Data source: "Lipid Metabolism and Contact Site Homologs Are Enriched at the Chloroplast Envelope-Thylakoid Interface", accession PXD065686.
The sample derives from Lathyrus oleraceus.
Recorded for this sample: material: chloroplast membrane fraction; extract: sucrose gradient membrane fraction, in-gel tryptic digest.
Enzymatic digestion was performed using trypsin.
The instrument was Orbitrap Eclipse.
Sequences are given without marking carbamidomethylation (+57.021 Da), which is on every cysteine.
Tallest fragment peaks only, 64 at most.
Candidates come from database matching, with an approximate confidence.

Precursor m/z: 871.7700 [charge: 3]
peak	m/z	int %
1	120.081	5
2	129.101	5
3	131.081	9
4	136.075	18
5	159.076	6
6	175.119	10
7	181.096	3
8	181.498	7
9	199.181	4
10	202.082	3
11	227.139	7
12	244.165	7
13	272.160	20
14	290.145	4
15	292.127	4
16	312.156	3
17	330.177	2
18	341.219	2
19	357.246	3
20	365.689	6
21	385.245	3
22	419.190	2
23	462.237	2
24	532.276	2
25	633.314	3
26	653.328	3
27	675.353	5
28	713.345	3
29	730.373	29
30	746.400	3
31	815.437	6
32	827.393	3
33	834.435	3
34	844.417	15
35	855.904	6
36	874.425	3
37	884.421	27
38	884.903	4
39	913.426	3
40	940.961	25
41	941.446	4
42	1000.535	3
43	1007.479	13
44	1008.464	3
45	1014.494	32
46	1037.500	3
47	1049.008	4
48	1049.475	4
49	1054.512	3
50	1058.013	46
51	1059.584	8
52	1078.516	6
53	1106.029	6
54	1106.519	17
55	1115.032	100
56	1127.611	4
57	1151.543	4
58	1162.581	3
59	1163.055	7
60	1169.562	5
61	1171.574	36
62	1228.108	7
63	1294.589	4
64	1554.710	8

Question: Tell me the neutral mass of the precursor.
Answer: 2612.288 Da = 3 × (m/z − 1.00728).

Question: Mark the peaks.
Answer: 175.119: y1; 290.145: y2; 419.190: y3; 532.276: y4; 633.314: y5; 730.373: y6; 365.689: y6++; 844.417: y7; 1007.479: y8; 1078.516: y9; 1294.589: y11; 1554.710: y13; 855.904: y14++; 884.421: y15++; 940.961: y16++; 1014.494: y17++; 1058.013: y18++; 1115.032: y19++; 1171.574: y20++; 1228.108: y21++; 159.076: b2; 272.160: b3; 385.245: b4; 1059.584: b10; 1162.581: b21++; 713.345: y6-NH3; 827.393: y7-NH3; 1049.008: y18-H2O++; 1106.029: y19-H2O++; 1106.519: y19-NH3++; 1163.055: y20-NH3++; 131.081: a2; 244.165: a3; 357.246: a4; 202.082: int(NS); 341.219: int(LLN); 462.237: int(LNSF); 120.081: imm(F); 136.075: imm(Y)

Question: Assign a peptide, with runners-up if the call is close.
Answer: SALLNSFIGRPYSEAYNPTIEDR, high